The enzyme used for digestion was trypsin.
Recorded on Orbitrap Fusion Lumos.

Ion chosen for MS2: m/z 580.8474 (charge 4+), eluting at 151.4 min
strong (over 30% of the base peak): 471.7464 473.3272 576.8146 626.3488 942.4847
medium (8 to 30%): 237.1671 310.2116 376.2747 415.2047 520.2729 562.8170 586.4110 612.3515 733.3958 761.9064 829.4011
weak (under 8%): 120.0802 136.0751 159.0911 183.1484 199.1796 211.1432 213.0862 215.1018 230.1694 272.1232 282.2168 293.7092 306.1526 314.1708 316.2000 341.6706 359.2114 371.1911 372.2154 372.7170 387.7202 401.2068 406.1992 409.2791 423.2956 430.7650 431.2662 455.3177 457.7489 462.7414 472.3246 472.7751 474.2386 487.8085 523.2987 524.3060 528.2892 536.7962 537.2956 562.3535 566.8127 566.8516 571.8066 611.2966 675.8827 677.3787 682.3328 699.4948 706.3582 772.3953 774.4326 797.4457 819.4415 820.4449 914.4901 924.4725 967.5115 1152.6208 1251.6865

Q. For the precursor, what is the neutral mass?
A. With 1.00728 as the proton mass, (m/z − 1.00728) × 4 = 2319.360 Da.

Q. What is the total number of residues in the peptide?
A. Residues: 17.

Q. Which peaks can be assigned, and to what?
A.
376.2747 y1
473.3272 y2
237.1671 y2++
586.4110 y3
293.7092 y3++
699.4948 y4
359.2114 b1
474.2386 b2
611.2966 b3
306.1526 b3++
682.3328 b4
341.6706 b4++
829.4011 b5
415.2047 b5++
942.4847 b6
471.7464 b6++
520.2729 b7++
1152.6208 b8
576.8146 b8++
1251.6865 b9
626.3488 b9++
675.8827 b10++
733.3958 b11++
761.9064 b12++
455.3177 y2-H2O
406.1992 b5-H2O++
924.4725 b6-H2O
462.7414 b6-H2O++
914.4901 a6
183.1484 LP-CO internal
211.1432 LP internal
215.1018 VD internal
272.1232 VDG internal
310.2116 PIV internal
314.1708 VVD internal
371.1911 VVDG internal
409.2791 PIVV internal
423.2956 LPIV internal
524.3060 PIVVD internal
120.0802 imm(F)
230.1694 intact tag

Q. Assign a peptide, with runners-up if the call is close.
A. (+229.16)-EN(+0.98)HAFLPIVVDGVLLPK(+229.16) 0.99

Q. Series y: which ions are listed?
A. y1, y2, y3 and y4.

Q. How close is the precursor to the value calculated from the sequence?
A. Error in ppm: -0.1 (calculated m/z 580.8475).